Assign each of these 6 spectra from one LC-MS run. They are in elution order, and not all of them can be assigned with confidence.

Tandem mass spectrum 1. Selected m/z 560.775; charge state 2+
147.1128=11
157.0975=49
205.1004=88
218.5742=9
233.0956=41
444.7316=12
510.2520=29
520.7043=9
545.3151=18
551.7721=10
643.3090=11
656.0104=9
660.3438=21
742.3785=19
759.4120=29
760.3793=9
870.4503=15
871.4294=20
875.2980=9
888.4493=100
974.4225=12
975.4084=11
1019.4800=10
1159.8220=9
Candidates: {"TMNFLTEHK": "low, 55%"}
Assignments: y1 = 147.1128, a2 = 205.1004, b2 = 233.0956, y7^2 = 444.7316, y8^2 = 510.2520, p-18^2 = 551.7721, y7-18 = 870.4503, y7-17 = 871.4294, y7 = 888.4493

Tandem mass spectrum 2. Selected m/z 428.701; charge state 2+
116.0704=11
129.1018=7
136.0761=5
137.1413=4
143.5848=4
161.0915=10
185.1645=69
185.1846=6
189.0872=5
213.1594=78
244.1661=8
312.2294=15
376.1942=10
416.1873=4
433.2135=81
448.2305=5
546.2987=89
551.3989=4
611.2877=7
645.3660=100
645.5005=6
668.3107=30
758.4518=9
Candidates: {"STGYSWR": "moderate, 70%"}
Assignments: Y immonium = 136.0761, a2 = 161.0915, b2 = 189.0872, y3 = 448.2305, y4 = 611.2877, y5 = 668.3107

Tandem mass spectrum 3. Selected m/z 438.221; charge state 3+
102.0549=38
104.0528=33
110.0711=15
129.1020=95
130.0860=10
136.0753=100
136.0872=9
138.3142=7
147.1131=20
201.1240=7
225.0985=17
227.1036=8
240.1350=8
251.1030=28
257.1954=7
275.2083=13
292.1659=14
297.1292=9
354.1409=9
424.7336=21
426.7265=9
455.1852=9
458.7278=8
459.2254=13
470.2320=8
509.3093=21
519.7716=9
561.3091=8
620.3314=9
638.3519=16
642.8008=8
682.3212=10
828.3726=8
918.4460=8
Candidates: no reliable match

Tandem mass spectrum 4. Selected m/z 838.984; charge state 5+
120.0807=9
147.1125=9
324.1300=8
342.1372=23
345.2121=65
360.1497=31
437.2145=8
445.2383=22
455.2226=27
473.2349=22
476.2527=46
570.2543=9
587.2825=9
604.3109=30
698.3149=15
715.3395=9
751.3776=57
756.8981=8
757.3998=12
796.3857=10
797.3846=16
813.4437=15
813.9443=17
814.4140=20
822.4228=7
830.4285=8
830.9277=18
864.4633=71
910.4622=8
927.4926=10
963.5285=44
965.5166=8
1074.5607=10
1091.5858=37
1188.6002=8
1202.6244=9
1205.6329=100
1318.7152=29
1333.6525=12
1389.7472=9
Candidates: unidentified
Several fragments fit a peptide of similar m/z: GSGSAINQVLFQMPTK [z=2] - y1 = 147.1125, y3 = 345.2121, b5 = 360.1497, b6 = 473.2349, y4 = 476.2527, b7 = 587.2825, y5 = 604.3109, b8 = 715.3395, y6 = 751.3776, y7 = 864.4633, b10 = 927.4926, y8 = 963.5285, b11 = 1074.5607, y9 = 1091.5858, b12 = 1202.6244, y10 = 1205.6329, y11 = 1318.7152, b13 = 1333.6525, y12 = 1389.7472

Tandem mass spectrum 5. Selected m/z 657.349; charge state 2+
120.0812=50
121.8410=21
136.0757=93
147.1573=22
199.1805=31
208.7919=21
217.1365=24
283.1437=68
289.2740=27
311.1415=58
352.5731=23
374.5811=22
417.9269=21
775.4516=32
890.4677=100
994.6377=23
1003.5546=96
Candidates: {"YFIDNYILPR": "high, 85%"}
From protein: Anaerobic ribonucleoside triphosphate reductase (CPZ25_018590, A0A4V1GMG8)
Assignments: F immonium = 120.0812, Y immonium = 136.0757, a2 = 283.1437, b2 = 311.1415, y6 = 775.4516, y7 = 890.4677, y8 = 1003.5546

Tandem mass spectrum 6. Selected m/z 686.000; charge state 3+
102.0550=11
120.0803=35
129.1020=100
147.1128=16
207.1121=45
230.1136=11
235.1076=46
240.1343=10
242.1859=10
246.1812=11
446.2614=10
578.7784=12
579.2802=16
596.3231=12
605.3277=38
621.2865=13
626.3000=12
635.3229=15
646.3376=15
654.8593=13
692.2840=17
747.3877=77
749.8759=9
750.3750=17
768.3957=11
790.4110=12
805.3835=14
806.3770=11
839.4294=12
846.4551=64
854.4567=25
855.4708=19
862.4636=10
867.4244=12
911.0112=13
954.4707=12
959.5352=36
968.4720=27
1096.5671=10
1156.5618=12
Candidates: no confident match
Several fragments fit a peptide of similar m/z: SFIKEYAEKLVTAEEAVK [z=3] - y1 = 147.1128, b2 = 235.1076, y2 = 246.1812, y4 = 446.2614, b5 = 605.3277, y6 = 646.3376, y7 = 747.3877, b6 = 768.3957, b7 = 839.4294, y8 = 846.4551, y9 = 959.5352, b8 = 968.4720, b9 = 1096.5671

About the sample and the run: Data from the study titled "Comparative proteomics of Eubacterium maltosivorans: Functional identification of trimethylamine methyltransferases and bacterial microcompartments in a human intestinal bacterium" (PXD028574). Sample source (organism): Eubacterium maltosivorans. Protease used: trypsin. MS/MS on Orbitrap Exploris 480, fragmentation by HCD.